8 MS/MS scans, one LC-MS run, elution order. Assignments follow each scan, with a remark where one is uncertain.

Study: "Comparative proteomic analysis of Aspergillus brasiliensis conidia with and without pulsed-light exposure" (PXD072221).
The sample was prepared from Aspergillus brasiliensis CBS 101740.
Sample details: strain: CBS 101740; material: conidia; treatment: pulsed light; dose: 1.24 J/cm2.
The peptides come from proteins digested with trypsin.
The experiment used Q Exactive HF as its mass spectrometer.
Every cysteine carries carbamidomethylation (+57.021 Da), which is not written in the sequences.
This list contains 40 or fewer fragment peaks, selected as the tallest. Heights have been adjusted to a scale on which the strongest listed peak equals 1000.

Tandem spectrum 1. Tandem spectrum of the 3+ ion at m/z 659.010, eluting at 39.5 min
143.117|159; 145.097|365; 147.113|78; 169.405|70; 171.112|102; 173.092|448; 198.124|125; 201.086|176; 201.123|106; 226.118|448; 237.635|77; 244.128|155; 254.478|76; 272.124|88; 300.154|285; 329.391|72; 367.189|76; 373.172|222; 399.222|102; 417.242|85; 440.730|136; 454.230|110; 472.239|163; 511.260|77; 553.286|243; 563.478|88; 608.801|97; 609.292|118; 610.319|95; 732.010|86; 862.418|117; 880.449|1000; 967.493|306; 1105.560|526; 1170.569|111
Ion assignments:
GI-CO internal 143.117
a2 145.097
y1 147.113
GI internal 171.112
b2 173.092
AE internal 201.086
b3-H2O 226.118
b3 244.128
AAE internal 272.124
AEV internal 300.154
b4 373.172
AEVV internal 399.222
y8²⁺ 440.730
b5-H2O 454.230
b5 472.239
y10²⁺ 553.286
y11-H2O²⁺ 608.801
y11-NH3²⁺ 609.292
b7-H2O 610.319
y8 880.449
y10 1105.560
Peptide: TAAEVVGIEPQPEEGIAHK
Chance of being right: 0.90
Calculated monoisotopic mass: 1974.0058 Da; Matched intensity: 78%; Backbone bonds with an ion: 7 of 18

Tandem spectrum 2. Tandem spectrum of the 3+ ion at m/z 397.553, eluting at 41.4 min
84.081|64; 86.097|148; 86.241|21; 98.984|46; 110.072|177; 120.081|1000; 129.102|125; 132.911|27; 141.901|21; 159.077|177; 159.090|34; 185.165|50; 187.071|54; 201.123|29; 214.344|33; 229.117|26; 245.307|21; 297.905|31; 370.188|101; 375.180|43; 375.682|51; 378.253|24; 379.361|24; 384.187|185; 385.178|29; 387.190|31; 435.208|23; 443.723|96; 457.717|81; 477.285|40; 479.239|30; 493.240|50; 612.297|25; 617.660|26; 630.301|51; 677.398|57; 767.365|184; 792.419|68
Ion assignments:
K-NH3 immonium 84.081
L/I immonium 86.097
y1-H2O 129.102
a2 159.077
b2 187.071
y4 477.285
y6 677.398
y7 792.419
Peptide: DAVLDSLAMKK
Chance of being right: 0.90
Calculated monoisotopic mass: 1189.6377 Da; Matched intensity: 22%; Backbone bonds with an ion: 4 of 10

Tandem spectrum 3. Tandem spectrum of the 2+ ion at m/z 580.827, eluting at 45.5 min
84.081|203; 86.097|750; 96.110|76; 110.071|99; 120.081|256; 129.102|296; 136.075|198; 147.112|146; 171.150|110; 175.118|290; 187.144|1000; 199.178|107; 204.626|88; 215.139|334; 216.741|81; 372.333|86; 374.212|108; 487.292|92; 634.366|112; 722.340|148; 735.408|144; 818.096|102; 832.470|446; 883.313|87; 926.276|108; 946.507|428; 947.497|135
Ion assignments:
L/I immonium 86.097
F immonium 120.081
y1 175.118
a2 187.144
b2 215.139
y3 374.212
y4 487.292
y5 634.366
y6 735.408
y7 832.470
y8 946.507
Peptide: TINPTFLAQR
Chance of being right: 0.99
Calculated monoisotopic mass: 1159.6350 Da; Matched intensity: 66%; Backbone bonds with an ion: 7 of 9

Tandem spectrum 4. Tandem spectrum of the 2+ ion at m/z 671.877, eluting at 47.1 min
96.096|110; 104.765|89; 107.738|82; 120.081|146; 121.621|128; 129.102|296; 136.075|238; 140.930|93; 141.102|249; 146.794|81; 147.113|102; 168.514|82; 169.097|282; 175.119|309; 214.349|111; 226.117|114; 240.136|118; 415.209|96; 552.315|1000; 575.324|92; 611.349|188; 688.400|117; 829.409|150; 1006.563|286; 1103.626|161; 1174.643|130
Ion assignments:
a2 141.102
b2 169.097
y1 175.119
b3 240.136
y10²⁺ 552.315
y5 611.349
y9 1006.563
y10 1103.626
y11 1174.643
Peptide: APAPPANLPLPER
Chance of being right: 0.90
Calculated monoisotopic mass: 1341.7405 Da; Matched intensity: 56%; Backbone bonds with an ion: 5 of 12

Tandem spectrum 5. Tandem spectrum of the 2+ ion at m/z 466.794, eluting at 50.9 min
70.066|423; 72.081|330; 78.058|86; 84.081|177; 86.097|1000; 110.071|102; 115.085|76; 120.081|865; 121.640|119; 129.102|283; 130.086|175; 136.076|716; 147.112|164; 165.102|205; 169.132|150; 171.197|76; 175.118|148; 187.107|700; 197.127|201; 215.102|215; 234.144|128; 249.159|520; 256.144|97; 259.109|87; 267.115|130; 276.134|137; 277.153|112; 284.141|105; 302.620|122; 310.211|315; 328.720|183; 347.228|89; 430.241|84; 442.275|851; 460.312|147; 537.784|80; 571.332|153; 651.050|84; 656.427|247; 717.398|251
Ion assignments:
P immonium 70.066
V immonium 72.081
K-NH3 immonium 84.081
L/I immonium 86.097
y1-H2O 129.102
y1-NH3 130.086
Y immonium 136.076
y1 147.112
PV-CO internal 169.132
PV internal 197.127
y2 234.144
a2 249.159
b2 277.153
LPV internal 310.211
y6²⁺ 328.720
y3 347.228
y4 460.312
y6 656.427
Peptide: YLPVLISK
Chance of being right: 0.99
Calculated monoisotopic mass: 931.5743 Da; Matched intensity: 53%; Backbone bonds with an ion: 5 of 7

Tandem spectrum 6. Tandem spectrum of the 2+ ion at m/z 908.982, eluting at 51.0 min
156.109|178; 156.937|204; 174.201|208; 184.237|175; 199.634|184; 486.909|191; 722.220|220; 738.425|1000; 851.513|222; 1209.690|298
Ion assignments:
y6 738.425
y7 851.513
y11 1209.690
Peptide: SQYQTGSTILPPLQQR
Chance of being right: 0.60

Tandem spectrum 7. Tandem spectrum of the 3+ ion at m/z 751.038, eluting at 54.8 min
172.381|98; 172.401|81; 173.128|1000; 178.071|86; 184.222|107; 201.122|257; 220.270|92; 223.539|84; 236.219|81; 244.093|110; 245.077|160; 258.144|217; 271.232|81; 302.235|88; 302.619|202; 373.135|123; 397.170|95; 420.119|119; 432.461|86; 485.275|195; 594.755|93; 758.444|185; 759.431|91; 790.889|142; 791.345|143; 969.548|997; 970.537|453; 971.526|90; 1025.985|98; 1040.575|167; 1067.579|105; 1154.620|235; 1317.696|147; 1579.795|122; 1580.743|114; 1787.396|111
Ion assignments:
a2 173.128
b2 201.122
GAD internal 244.093
DE internal 245.077
b3 258.144
GADE internal 373.135
y9²⁺ 485.275
y7 758.444
y9 969.548
y19²⁺ 1025.985
y10 1040.575
y11 1154.620
y12 1317.696
y14 1579.795
Peptide: SLGADEVFDYNAPNAAAEIRK
Chance of being right: 0.90
Calculated monoisotopic mass: 2250.0917 Da; Matched intensity: 60%; Backbone bonds with an ion: 8 of 20

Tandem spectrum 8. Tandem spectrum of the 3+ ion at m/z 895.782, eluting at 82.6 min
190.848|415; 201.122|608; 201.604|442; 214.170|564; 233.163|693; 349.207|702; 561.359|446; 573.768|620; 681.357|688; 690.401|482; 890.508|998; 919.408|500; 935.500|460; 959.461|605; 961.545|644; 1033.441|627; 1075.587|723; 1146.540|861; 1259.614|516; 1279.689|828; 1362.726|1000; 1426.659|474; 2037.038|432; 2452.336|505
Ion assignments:
SL internal 201.122
a2 233.163
y3 349.207
y5 561.359
b10²⁺ 573.768
y6 690.401
y8 890.508
b8 919.408
y9 961.545
b9 1033.441
y10 1075.587
b10 1146.540
b11 1259.614
y12 1279.689
Peptide: IFDKDANDNLLM[+15.9949]GFNASLEVLTTK
Chance of being right: 0.90
Calculated monoisotopic mass: 2684.3367 Da; Matched intensity: 62%; Backbone bonds with an ion: 11 of 23